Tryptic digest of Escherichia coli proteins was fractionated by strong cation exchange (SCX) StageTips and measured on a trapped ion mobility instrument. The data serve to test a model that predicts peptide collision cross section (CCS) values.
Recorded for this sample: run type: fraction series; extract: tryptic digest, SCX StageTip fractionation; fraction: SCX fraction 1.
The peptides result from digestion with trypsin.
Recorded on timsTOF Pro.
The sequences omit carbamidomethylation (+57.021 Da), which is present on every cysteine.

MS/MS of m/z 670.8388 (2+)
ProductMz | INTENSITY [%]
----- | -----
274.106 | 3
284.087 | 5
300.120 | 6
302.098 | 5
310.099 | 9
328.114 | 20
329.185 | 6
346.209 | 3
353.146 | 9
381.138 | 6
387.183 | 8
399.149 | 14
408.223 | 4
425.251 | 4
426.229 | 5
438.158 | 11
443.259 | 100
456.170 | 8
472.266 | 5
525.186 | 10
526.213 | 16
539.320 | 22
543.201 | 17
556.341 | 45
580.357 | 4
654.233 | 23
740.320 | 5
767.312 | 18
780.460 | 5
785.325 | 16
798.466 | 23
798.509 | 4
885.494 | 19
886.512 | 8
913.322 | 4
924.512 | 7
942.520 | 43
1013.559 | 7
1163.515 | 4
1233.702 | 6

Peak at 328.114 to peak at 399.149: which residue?
The observed gap, 71.035, agrees with the residue mass of alanine (A), 71.037.

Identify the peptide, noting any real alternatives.
- (-17.03)-QDTAGSELLPQAK, very strong

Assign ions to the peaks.
y3 346.21
y4 443.26
y5 556.34
y7 798.47
y8 885.49
y9 942.52
y10 1013.56
b3 328.11
b4 399.15
b5 456.17
b6 543.20
b8 785.33
y3-17 329.19
y4-18 425.25
y4-17 426.23
y5-17 539.32
y7-18 780.46
y9-18 924.51
b3-18 310.10
b4-18 381.14
b5-18 438.16
b6-18 525.19
b7-18 654.23
b8-18 767.31
a3 300.12
int. GSEL 387.18

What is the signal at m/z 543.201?
The annotation at m/z 543.201 is b6, which stands for the first 6 residues (QDTAGS), charge 1+.

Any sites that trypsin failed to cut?
No.